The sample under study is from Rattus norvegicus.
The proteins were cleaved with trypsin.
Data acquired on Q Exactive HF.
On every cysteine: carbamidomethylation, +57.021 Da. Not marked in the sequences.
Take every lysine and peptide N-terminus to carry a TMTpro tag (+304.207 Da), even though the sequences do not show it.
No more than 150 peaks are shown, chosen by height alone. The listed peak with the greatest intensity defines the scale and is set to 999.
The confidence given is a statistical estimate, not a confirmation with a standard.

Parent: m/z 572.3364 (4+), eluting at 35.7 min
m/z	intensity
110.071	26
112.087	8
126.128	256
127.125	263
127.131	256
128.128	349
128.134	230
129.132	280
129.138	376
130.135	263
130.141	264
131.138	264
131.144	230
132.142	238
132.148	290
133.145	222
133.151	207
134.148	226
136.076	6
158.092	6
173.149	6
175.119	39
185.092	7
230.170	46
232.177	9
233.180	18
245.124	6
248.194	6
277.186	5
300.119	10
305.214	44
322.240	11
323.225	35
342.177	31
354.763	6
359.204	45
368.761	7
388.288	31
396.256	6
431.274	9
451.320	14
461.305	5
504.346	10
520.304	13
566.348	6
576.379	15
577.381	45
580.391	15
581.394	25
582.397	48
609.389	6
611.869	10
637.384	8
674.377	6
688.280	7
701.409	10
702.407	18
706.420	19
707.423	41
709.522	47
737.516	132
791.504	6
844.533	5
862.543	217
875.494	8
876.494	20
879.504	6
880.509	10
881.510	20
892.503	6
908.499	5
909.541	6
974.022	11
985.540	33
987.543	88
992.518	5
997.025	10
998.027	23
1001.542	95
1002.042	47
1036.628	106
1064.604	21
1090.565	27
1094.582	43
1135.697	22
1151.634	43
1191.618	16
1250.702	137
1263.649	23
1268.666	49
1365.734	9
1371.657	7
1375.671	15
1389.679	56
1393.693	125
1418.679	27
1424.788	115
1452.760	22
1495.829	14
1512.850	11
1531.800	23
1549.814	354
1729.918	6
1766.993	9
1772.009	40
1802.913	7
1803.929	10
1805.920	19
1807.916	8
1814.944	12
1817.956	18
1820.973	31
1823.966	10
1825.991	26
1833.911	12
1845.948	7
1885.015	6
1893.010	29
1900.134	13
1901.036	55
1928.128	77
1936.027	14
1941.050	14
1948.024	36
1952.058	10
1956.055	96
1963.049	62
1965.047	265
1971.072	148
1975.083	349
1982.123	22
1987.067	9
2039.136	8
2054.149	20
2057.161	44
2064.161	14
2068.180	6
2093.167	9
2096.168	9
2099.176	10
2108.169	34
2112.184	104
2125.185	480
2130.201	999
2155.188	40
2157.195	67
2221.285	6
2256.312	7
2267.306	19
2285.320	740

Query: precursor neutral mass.
2285.316 Da = 4 × (m/z − 1.00728).

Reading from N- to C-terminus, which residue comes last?
Arginine [R].

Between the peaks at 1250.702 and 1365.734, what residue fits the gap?
The gap equals 115.032 and corresponds to aspartate (D), which has a residue mass of 115.027.

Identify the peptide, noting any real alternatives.
  KPSDVSSDAKPSR (99%)

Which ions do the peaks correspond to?
112.087	immonium R-NH3
126.128	reporter ion
127.125	reporter ion
127.131	reporter ion
128.128	reporter ion
128.134	reporter ion
129.132	reporter ion
129.138	reporter ion
130.135	reporter ion
130.141	reporter ion
131.138	reporter ion
131.144	reporter ion
132.142	reporter ion
132.148	reporter ion
133.145	reporter ion
133.151	reporter ion
134.148	reporter ion
158.092	y1-NH3+
175.119	y1+
245.124	y2-NH3+
300.119	internal-PSD
305.214	cleaved tag
342.177	y3-NH3+
359.204	y3+
396.256	y4++
461.305	b3++
611.869	b6++
709.522	a1+
737.516	b1+
791.504	y4+
844.533	y5-H2O+
862.543	y5+
1036.628	b4+
1064.604	y7+
1135.697	b5+
1151.634	y8+
1250.702	y9+
1365.734	y10+
1424.788	b8+
1452.760	y11+
1495.829	b9+
1531.800	y12-H2O+
1549.814	y12+
1900.134	a10+
1928.128	b10+

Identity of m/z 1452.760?
The annotation at m/z 1452.760 is y11+, which stands for the last 11 residues (SDVSSDAKPSR), charge 1+.

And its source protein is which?
Papillary renal cell carcinoma (Translocation-associated) (Predicted) (Prcc, A0A9K3Y8G4), residues 205 to 217.

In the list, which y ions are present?
y1, y3, y4, y5, y7, y8, y9, y10, y11 and y12.